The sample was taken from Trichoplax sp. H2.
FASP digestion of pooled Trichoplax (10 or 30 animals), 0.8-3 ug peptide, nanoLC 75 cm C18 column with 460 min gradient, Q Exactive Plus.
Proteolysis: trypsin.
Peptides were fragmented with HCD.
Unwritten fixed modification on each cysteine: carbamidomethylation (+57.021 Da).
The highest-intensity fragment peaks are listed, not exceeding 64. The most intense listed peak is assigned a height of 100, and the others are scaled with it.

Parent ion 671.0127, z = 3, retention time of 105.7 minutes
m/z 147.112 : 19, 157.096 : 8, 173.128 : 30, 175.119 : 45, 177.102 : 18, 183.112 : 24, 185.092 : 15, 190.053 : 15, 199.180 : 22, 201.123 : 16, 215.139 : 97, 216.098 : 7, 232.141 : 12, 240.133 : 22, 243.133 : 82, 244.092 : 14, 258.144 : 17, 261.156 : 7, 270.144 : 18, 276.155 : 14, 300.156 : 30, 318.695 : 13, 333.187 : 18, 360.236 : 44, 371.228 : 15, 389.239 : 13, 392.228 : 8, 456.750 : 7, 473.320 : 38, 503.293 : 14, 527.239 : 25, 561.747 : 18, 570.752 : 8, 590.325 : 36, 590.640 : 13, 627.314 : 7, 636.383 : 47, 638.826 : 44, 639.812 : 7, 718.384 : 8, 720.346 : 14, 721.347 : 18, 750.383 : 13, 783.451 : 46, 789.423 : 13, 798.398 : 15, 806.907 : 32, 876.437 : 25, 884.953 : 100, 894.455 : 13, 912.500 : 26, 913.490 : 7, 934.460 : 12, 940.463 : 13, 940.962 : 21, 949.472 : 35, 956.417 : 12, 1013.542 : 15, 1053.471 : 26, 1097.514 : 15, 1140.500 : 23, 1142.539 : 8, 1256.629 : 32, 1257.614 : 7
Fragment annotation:
175.119 → y1 +R
360.236 → y3 +GK
473.320 → y4 +L
636.383 → y5 +Y
318.695 → y5++
783.451 → y6 +F
392.228 → y6++
912.500 → y7 +E
456.750 → y7++
1013.542 → y8 +T
1256.629 → y10 +NE
806.907 → y13++ +NNK
884.953 → y15++ +GV
949.472 → y16++ +E
243.133 → b2 +IE
300.156 → b3 +G
627.314 → b6 +VNN
798.398 → y13-NH3++
876.437 → y15-NH3++
940.463 → y16-H2O++
940.962 → y16-NH3++
215.139 → a2
157.096 → internal GV
216.098 → internal NE-CO
244.092 → internal NE
Proposed sequence: IEGVNNKNETEFYLGKR, 99%
Mods: none; Formula: C88H139N25O29; Calculated monoisotopic mass: 2010.0171 Da; Precursor mass error: -0.4 ppm; Share of listed intensity explained: 55%; Cleavages seen: 13 of 16; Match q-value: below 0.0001; From protein: Large ribosomal subunit protein eL33 (TRIADDRAFT_35944, B3RTX8); Position in protein: 32-48; Measured neutral mass: 2010.016 Da; Residues the ladder does not order: N8-E9, G15-K16
Likely also present: GFSDM[Oxidation]AQSAVTGR (2+, m/z 671.81): y2 232.141, y3 333.187, y5 503.293, y6 590.325, y7 718.384, y8 789.423